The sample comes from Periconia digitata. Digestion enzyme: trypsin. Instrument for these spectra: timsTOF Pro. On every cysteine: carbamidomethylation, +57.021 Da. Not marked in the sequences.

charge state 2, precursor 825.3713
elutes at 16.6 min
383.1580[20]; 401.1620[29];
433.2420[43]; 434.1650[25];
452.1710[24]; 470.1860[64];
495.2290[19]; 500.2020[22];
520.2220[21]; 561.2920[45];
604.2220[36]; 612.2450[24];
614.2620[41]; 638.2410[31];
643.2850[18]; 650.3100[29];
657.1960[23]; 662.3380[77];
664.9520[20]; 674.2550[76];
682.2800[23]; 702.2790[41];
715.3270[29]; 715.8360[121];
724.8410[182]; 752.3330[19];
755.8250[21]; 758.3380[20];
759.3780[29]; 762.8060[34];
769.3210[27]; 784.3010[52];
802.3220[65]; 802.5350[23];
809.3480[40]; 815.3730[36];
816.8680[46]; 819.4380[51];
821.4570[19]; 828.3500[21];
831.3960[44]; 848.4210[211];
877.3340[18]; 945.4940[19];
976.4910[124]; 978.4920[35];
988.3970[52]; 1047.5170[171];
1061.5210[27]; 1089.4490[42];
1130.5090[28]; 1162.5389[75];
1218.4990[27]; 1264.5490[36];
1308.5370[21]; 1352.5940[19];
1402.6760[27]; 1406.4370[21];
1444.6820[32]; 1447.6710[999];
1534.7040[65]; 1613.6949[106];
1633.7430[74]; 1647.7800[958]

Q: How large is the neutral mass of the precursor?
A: Taking the proton mass 1.00728 off the m/z and then multiplying by 2 gives 1648.728 Da.

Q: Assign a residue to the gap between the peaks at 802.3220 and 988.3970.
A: Between the peaks lies a gap of 186.0750, matching tryptophan (W), for which the residue mass is 186.0793.

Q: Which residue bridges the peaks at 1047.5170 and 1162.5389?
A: A residue mass of 115.0269, that of aspartate (D), matches the observed gap of 115.0219.

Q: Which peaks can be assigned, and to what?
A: 433.2420 y4+, 561.2920 y6+, 662.3380 y7+, 848.4210 y8+, 976.4910 y9+, 1047.5170 y10+, 1162.5389 y11+, 1447.6710 y14+, 1534.7040 y15+, 674.2550 b7+, 802.3220 b8+, 988.3970 b9+, 1089.4490 b10+, 831.3960 y8-NH3+, 715.3270 y14-H2O++, 715.8360 y14-NH3++, 470.1860 b5-H2O+, 784.3010 b8-H2O+, 816.8680 p-NH3++, 401.1620 internal PSTD

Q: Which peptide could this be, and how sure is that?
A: DSPSTDAQWTGANATK
Confidence in the match: secure

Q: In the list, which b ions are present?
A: b7, b8, b9 and b10.

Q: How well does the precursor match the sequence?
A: Computed m/z 825.3737, giving -2.9 ppm error.

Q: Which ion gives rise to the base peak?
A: You are looking at y14+ at m/z 1447.6710, which corresponds to the last 14 residues (PSTDAQWTGANATK), charge 1+.

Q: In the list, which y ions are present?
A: y4, y6, y7, y8, y9, y10, y11, y14 and y15.